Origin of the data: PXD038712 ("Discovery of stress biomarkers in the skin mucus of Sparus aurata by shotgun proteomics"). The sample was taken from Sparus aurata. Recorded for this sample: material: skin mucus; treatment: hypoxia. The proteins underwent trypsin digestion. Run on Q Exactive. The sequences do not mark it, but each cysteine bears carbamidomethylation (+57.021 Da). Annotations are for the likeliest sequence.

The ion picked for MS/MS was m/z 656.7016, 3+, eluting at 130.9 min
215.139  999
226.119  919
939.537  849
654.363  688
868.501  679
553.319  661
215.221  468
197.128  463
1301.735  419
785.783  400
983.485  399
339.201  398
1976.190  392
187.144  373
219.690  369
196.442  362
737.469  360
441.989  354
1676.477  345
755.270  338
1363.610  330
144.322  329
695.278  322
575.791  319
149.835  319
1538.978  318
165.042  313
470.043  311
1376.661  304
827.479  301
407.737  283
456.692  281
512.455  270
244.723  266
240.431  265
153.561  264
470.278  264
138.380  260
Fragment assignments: 553.32 [y(5)], 654.36 [y(6)], 868.50 [y(8)], 939.54 [y(9)], 470.28 [y(9)²⁺], 215.14 [a(2)], 339.20 [int PQL]
Call: EISPQLFTIATLTGHAIR
Reliability: 60%
Lower-ranked matches: something else 40%